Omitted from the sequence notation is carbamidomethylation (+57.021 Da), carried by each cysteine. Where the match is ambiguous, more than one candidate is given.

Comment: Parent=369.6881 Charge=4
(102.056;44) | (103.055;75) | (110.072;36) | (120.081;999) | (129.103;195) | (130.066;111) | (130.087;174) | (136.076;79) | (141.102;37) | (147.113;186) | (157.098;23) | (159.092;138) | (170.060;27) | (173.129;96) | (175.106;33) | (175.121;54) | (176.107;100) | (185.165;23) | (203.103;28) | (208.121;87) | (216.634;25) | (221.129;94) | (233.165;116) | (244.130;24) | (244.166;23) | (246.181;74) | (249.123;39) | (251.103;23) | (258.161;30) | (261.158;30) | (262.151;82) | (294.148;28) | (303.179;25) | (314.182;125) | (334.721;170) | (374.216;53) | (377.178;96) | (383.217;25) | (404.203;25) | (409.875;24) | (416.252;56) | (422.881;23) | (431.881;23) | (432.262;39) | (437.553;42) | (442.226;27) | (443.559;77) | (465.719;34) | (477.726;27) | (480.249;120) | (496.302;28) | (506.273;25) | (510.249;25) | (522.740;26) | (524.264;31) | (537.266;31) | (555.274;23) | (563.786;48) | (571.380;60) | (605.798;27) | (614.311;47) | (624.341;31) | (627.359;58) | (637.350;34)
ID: FTTDKHEANWVK, 0.99
Modifications: none
Molecular formula: C67H98N18O20
Error: +1.9 ppm
Backbone bonds with an ion: 9 of 11
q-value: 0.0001
Protein match: Large subunit GTPase 1 (LSG1, P53145)
Taxon: Saccharomyces cerevisiae
Neutral mass: 1474.723 Da
Order not fixed by the main ion series: H6-A8
Identified fragments: 102.056 Imm-E; 110.072 Imm-H; 120.081 Imm-F; 129.103 y1-H2O; 130.087 y1-NH3; 147.113 y1; 159.092 Imm-W; 175.106 int. TT-CO; 203.103 int. TT; 208.121 y3-NH3++; 216.634 y3++; 221.129 a2; 244.130 int. DK; 246.181 y2; 249.123 b2; 409.875 y10+++; 432.262 y3; 442.226 y7++; 443.559 y11+++; 465.719 b8++; 506.273 y8++; 522.740 b9++; 555.274 y9-NH3++; 563.786 y9++; 605.798 y10-NH3++; 614.311 y10++

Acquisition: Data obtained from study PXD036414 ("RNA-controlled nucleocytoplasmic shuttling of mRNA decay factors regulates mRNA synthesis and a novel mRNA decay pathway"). The sample originates from Saccharomyces cerevisiae. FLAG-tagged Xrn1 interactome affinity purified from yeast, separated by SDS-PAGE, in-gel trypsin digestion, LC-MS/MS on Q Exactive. Conditions of this sample: treatment: anti-FLAG pull-down (bait Xrn1-FLAG); extract: SDS-PAGE in-gel tryptic digest. enzyme=trypsin. Fragmentation was carried out by HCD, with Q Exactive as the instrument.